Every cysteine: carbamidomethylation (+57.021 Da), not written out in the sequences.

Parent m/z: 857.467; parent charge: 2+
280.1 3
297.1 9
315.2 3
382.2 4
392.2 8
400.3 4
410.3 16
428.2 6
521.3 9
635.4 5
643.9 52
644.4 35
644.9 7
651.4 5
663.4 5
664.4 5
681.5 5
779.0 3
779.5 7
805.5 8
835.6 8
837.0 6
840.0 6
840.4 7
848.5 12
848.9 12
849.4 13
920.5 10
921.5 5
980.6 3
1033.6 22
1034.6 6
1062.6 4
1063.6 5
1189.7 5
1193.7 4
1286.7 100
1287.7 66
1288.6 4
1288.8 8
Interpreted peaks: 297.1 [b3-H2O] | 315.2 [b3] | 400.3 [a4] | 410.3 [b4-H2O] | 428.2 [b4] | 521.3 [y4] | 643.9 [y12²⁺] | 663.4 [b7-H2O] | 664.4 [b7-NH3] | 681.5 [b7] | 805.5 [y7] | 848.5 [prec-H2O²⁺] | 849.4 [prec-NH3²⁺] | 920.5 [y8] | 921.5 [y8 13C] | 1033.6 [y9] | 1034.6 [y9 13C] | 1062.6 [b11-H2O] | 1063.6 [b11-NH3] | 1189.7 [y11] | 1193.7 [b12] | 1286.7 [y12] | 1287.7 [y12 13C]
Putative peptide: INSIPGVLDNGIFAQR
Posterior probability: 0.90
Not ruled out: -
PTMs: none | Theoretical neutral mass: 1712.9210 Da | Intensity explained: 74% | Bond coverage: 7 of 15 | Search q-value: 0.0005 | Precursor neutral mass: 1712.919 Da

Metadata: The sample was taken from Acidithiobacillus caldus. The enzyme used for digestion was trypsin. The instrument in this experiment was LTQ Orbitrap Elite. Low-resolution MS/MS; allow 0.5 m/z on fragment masses.